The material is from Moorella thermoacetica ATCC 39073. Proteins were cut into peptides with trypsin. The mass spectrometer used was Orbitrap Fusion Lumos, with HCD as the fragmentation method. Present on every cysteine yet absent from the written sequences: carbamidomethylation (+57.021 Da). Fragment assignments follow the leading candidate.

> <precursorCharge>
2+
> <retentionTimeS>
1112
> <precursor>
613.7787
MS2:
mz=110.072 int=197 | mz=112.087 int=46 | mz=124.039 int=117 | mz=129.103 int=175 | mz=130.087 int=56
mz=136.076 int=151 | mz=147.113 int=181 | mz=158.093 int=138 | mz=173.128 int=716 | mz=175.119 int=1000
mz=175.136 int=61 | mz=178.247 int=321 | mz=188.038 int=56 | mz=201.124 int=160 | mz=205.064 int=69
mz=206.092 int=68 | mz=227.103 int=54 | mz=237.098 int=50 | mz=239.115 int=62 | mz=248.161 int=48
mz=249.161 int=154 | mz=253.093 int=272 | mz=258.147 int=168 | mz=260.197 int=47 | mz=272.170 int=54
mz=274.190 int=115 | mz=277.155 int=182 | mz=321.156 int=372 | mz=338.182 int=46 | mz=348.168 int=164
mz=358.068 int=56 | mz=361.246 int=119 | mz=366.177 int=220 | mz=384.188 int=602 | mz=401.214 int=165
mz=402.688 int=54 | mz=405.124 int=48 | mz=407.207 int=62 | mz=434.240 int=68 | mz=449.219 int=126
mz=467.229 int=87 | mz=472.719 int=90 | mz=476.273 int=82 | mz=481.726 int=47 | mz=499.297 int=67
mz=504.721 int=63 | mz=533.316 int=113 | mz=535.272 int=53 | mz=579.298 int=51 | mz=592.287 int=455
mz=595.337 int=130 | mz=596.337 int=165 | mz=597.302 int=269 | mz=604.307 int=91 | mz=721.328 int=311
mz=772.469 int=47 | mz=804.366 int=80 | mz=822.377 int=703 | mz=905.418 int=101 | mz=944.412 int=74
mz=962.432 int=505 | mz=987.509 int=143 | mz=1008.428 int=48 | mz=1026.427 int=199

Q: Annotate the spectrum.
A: 175.119 [y1]; 173.128 [a2]; 822.377 [y7]; 962.432 [y9-CH4SO]; 592.287 [y5]; 721.328 [y6]; 1026.427 [y9]; 258.147 [b3]; 201.124 [b2]; 158.093 [y1-NH3]; 905.418 [y8-CH4SO]; 804.366 [y7-H2O]; 504.721 [y9-H2O^2+]; 407.207 [y3]; 402.688 [y7-H2O^2+]; 535.272 [y4]; 1008.428 [y9-H2O]; 112.087 [Imm-R-NH3]

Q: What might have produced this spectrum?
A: SLGM[Oxidation]TEGQTMR
Probability: 0.99

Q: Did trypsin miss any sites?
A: Missed sites: 0.

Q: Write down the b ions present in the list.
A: b2 and b3.